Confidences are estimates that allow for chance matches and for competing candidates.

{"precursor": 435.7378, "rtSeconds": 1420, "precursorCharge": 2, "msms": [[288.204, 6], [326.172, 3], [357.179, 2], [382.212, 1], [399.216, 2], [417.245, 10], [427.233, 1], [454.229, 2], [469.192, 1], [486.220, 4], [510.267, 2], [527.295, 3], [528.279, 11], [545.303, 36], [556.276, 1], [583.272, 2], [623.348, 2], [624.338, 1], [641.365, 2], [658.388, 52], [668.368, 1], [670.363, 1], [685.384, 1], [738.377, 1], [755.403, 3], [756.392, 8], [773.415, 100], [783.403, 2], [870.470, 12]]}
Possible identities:
#1 PDIQEIR (confidence 99%)
Monoisotopic mass: 869.4607 Da; Explained intensity: 93%; Bonds covered: 5 of 6; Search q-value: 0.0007; Protein: Kinesin-like protein KIF1A (Kif1a, P33173); Protein positions: 1570-1576; Specificity: one end was not made by the enzyme
Matched peaks: 288.204: y2, 326.172: b3, 357.179: int DIQ, 417.245: y3, 454.229: b4, 486.220: int DIQE, 527.295: y4-H2O, 528.279: y4-NH3, 545.303: y4, 583.272: b5, 641.365: y5-NH3, 658.388: y5, 755.403: y6-H2O, 756.392: y6-NH3, 773.415: y6, 870.470: prec

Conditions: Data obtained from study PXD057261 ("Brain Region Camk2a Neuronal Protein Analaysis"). Origin (species): Mus musculus. Recorded for this sample: extract: BONCAT-labelled protein enrichment (DBCO beads). Enzyme used for proteolysis: trypsin. Instrument = timsTOF Pro.